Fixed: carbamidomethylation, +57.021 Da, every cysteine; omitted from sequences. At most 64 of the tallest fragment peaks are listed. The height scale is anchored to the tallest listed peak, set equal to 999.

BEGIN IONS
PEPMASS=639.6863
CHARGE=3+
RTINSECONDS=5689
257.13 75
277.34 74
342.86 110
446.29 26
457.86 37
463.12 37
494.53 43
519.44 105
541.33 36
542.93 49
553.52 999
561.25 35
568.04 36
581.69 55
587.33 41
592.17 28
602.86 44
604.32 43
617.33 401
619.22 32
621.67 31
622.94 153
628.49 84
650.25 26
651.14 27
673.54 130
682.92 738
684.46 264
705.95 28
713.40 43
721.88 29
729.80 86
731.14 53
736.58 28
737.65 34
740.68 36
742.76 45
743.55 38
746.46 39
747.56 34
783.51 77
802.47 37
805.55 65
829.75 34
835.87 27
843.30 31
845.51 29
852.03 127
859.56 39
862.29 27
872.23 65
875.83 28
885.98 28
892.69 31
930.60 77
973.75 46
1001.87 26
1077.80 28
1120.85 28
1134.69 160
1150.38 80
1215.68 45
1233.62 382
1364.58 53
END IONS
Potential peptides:
1) TIIMLTADAFGVMPPIAR	high
Mods: none
Chemical formula: C87H145N21O23S2
Monoisotopic mass: 1916.0264 Da
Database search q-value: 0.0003
Source protein: Phosphoenolpyruvate carboxykinase (ATP) (pckA, B5ZV86)
Residues: 344-361
Protein's organism: Rhizobium leguminosarum
Ion assignments:
m/z 342.86: y6²⁺
m/z 494.53: y9²⁺
m/z 553.52: y5
m/z 568.04: b11²⁺
m/z 587.33: y11²⁺
m/z 617.33: b12²⁺
m/z 622.94: y12²⁺
m/z 673.54: b6 or y13²⁺
m/z 682.92: b13²⁺
m/z 684.46: y6
m/z 729.80: y14²⁺
m/z 783.51: y7
m/z 852.03: y16²⁺
m/z 859.56: b8
m/z 872.23: b17²⁺
m/z 930.60: b9
m/z 1077.80: b10
m/z 1134.69: b11
m/z 1215.68: b12-H2O
m/z 1233.62: b12

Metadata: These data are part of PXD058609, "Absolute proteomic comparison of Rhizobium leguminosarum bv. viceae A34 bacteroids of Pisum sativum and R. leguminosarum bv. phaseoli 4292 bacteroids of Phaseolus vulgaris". Bacteroid proteomes of near isogenic Rhizobium leguminosarum strains were compared between pea nodules (bv. viciae A34) and common bean nodules (bv. phaseoli 4292). Absolute protein abundance was measured with a Hi3 spike-in standard, using three biological replicates each run three times. Experimental condition: material: root nodule bacteroids. The protease here was trypsin. Acquisition: CID on LTQ Orbitrap. Fragment tolerance: 0.5 m/z.